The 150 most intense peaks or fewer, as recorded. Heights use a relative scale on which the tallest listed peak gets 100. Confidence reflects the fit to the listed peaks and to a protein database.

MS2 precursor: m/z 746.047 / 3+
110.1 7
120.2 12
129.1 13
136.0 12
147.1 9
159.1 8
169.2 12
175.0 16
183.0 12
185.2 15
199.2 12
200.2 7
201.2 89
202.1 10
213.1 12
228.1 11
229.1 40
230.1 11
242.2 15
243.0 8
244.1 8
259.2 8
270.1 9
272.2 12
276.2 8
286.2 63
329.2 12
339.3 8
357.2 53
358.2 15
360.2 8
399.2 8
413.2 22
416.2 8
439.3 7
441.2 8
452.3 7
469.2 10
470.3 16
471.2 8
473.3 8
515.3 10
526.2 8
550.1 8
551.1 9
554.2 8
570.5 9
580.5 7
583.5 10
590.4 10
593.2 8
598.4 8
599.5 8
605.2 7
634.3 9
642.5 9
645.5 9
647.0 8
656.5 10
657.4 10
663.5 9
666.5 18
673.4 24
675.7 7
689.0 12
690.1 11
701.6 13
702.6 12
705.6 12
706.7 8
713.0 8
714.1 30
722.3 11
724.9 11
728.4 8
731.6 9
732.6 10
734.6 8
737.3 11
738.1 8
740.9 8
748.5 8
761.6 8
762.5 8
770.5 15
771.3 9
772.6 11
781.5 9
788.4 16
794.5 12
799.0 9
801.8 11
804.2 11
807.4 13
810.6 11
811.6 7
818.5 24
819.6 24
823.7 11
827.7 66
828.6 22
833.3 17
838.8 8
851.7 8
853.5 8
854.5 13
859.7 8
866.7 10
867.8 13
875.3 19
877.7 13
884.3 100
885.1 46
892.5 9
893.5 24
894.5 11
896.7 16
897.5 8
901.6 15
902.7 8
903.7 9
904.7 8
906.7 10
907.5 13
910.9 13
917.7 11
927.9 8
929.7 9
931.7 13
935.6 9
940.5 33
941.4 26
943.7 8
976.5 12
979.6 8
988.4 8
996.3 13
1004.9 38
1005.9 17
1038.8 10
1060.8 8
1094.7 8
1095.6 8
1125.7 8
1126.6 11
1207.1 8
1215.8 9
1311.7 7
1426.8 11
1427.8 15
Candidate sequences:
1. DLGAIINLDDASHLDFLHEK - secure, 99%
Modifications: none | Calculated mass: 2235.1172 Da | Backbone bonds with an ion: 16 of 19 | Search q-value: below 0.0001 | Organism: Toxoplasma gondii | Observed mass: 2235.119 Da
Ions assigned:
imm H	110.1
imm F	120.2
y1-H2O	129.1
y1	147.1
a2	201.2
b2	229.1
y2-NH3	259.2
y2	276.2
b3	286.2
a4	329.2
b4-H2O	339.3
b4	357.2
b4 isotope	358.2
y3	413.2
b5-H2O	452.3
b5	470.3
y4	526.2
b6	583.5
y11²⁺	656.5
y5	673.4
y12²⁺	714.1
b14²⁺	724.9
y13²⁺	770.5
y6	788.4
y14²⁺	827.7
y15²⁺	884.3
y7	901.6
y7 isotope	902.7
b9-H2O	907.5
y16²⁺	940.5
y17²⁺	976.5
y18²⁺	1004.9
y9	1125.7
y11	1311.7
y12	1426.8

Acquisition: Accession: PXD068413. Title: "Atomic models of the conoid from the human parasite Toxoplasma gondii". The specimen is from Toxoplasma gondii. The peptides come from proteins digested with trypsin. Acquisition was done on Orbitrap Eclipse. Expect fragment mass errors of up to 0.5 m/z.